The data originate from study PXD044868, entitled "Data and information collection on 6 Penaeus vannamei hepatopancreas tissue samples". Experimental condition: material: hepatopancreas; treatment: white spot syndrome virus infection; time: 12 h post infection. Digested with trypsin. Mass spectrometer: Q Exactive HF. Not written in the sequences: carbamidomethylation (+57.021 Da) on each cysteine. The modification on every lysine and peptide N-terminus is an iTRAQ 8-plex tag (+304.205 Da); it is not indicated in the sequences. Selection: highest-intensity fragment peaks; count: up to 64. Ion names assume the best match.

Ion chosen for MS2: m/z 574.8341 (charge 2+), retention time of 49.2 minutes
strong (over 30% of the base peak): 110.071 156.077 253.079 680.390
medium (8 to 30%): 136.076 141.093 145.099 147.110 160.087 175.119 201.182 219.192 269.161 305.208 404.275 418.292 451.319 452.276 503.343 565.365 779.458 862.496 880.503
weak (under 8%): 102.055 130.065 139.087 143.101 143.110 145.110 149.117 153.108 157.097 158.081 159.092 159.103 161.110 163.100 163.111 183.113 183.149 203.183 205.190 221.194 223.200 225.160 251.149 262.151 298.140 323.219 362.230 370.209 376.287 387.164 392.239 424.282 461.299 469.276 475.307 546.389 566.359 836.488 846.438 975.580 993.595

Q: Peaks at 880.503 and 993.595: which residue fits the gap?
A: The two peaks differ by 113.092; this matches leucine or isoleucine (L/I), residue mass 113.084.

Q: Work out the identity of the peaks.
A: y1 156.08, y2 269.16, y3 370.21, y4 469.28, b1 452.28, b2 565.37, b3 680.39, b4 779.46, b5 880.50, b6 993.60, y2-H2O 251.15, b5-H2O 862.50, b6-H2O 975.58, a1 424.28, Imm-H 110.07

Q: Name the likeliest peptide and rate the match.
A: {"FLDVTLH": "99%"}

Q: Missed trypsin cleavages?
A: No site was missed.

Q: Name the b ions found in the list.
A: b1, b2, b3, b4, b5 and b6.

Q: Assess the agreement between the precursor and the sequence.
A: Calculated m/z: 574.8345; error: -0.7 ppm.